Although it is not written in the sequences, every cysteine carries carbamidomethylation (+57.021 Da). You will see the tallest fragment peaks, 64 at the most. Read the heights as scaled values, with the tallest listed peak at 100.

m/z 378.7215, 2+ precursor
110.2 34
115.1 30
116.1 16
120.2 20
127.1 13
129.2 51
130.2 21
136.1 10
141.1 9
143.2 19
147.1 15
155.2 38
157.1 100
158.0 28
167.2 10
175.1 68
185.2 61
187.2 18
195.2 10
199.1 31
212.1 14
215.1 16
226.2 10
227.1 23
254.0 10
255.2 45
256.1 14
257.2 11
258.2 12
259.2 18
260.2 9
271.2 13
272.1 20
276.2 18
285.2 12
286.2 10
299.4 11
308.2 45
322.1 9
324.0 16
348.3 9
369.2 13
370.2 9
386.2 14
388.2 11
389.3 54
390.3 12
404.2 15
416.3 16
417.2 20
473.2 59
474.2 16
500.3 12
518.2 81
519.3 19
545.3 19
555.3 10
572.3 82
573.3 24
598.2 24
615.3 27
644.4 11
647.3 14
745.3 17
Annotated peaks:
m/z 157.1: a2 or y1-H2O
m/z 167.2: b2-H2O
m/z 175.1: y1
m/z 185.2: b2
m/z 272.1: y2
m/z 369.2: y3-NH3
m/z 386.2: y3
m/z 473.2: y4
m/z 474.2: y4 13C
m/z 572.3: y5
m/z 573.3: y5 13C
Peptide: ALVSNPR [0.99]
Chemical formula: C32H57N11O10; Theoretical neutral mass: 755.4290 Da; Share of listed intensity explained: 31%; Cleavages seen: 5 of 6; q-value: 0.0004; Protein: ATP-binding protein Uup (uup, P43672); Order not fixed by the main ion series: A1-L2

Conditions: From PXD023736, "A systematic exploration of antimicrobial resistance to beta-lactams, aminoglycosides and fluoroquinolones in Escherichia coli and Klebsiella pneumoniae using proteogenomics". Organism: Escherichia coli. Overnight Mueller-Hinton II broth cultures pelleted; lysis in deoxycholate buffer with heat and sonication, reduction, alkylation, acetone precipitation, trypsin digestion; nano-LC C18 90-min gradient, Orbitrap Fusion Lumos DDA, HCD with ion trap MS/MS. Recorded for this sample: material: cell pellet; medium: Mueller-Hinton II broth; time: overnight culture. Protease used: trypsin. The mass spectrometer used was Orbitrap Fusion Lumos, with HCD as the fragmentation method. MS2 resolution: low (0.5 m/z tolerance).